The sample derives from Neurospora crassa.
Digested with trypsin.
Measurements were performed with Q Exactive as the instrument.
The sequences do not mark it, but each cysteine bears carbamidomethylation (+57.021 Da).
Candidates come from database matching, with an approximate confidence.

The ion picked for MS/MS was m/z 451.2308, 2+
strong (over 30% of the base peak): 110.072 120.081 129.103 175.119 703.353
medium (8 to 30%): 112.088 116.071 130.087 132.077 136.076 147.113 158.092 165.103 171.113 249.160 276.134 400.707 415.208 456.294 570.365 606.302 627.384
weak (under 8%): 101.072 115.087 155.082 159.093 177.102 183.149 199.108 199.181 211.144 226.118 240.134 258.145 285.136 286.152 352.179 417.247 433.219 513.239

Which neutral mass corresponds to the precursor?
Subtract 1.00728 from the m/z and multiply the result by 2: 900.447 Da.

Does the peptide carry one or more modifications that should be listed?
Negative.

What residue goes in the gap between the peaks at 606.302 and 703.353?
The residue matching the gap of 97.051 is proline (P), residue mass 97.053.

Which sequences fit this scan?
TPPSASWR
Probability correct: 98%

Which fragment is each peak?
y1 = 175.119, y5 = 606.302, y6 = 703.353, y6 2+ = 352.179, y7 2+ = 400.707, b2 = 199.108, y1-NH3 = 158.092, a2 = 171.113, Imm-R-NH3 = 112.088, Imm-W = 159.093

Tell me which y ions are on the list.
y1, y5, y6 and y7.

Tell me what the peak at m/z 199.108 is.
m/z: 199.108 | Ion: b2 | Description: the first 2 residues (TP), charge 1+

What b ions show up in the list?
b2.